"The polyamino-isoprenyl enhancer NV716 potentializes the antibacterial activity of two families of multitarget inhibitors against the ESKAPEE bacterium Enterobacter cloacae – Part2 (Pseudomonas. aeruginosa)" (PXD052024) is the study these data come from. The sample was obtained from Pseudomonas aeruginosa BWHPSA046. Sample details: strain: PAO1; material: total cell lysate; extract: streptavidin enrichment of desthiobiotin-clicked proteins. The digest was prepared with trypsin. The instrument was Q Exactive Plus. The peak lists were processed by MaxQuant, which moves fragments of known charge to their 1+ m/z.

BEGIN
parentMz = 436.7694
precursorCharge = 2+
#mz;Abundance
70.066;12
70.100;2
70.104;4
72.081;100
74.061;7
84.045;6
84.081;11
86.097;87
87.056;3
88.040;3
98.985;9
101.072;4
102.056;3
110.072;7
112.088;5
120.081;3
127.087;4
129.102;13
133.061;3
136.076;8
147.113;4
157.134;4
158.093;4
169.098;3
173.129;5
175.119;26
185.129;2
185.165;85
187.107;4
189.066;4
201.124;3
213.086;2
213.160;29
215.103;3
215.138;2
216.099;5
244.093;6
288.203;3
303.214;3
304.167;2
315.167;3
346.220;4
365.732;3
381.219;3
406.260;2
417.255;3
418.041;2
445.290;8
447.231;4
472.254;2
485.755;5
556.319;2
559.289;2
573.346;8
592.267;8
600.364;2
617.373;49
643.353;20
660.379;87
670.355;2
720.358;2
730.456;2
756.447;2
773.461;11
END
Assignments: y1 at 175.119; y2 at 346.220; y3 at 445.290; y4 at 573.346; y5 at 660.379; y6 at 773.461; b2 at 213.160; y1-NH3 at 158.093; y4-NH3 at 556.319; y5-NH3 at 643.353; a2 at 185.165; int(LS-CO) at 173.129; int(LS) at 201.124; int(SQ) at 216.099; int(SQV) at 315.167; V immonium at 72.081; Q-NH3 immonium at 84.045; L/I immonium at 86.097; Q immonium at 101.072; R-NH3 immonium at 112.088
Plausible peptides: {"VLSQVK[Carbamyl]R": "90%"}
Molecular formula: C37H69N13O11
Monoisotopic mass: 871.5240 Da
Matched intensity: 69%
Bond coverage: 6 of 6
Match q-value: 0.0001
Taxon: Pseudomonas aeruginosa
Observed mass: 871.524 Da